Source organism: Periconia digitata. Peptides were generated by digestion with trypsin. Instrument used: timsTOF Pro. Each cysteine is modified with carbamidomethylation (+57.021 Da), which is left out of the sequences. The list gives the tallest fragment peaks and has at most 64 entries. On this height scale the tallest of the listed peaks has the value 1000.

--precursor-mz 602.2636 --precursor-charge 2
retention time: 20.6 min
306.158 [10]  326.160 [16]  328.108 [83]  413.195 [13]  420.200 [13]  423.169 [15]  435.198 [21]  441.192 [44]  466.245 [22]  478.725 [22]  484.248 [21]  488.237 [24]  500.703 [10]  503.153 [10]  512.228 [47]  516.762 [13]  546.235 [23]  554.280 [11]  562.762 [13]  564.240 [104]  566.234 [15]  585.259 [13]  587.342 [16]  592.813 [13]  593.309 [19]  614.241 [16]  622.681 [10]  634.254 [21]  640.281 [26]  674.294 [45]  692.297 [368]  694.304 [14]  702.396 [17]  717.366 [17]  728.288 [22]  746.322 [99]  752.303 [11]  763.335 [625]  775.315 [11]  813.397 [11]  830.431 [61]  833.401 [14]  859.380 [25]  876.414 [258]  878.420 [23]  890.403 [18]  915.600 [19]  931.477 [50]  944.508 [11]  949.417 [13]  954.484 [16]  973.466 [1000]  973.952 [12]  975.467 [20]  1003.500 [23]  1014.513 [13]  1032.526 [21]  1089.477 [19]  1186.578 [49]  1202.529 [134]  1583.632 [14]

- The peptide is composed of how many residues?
  Its length is 10 residues.

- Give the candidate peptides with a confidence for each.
  DDPLAQEEMR
How sure: 99%

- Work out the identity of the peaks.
  306.16 [y2] | 328.11 [b3] | 413.20 [a4] | 435.20 [y3] | 441.19 [b4] | 478.73 [y8-NH3²⁺] | 512.23 [b5] | 546.24 [y4-H2O] | 564.24 [y4] | 640.28 [b6] | 674.29 [y5-H2O] | 692.30 [y5] | 752.30 [b7-NH3] | 763.34 [y6] | 859.38 [y7-NH3] | 876.41 [y7] | 973.47 [y8]

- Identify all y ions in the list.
  y2, y3, y4, y5, y6, y7 and y8.

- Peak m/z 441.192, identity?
  The annotation at m/z 441.192 is b4, which stands for the first 4 residues (DDPL), charge 1+.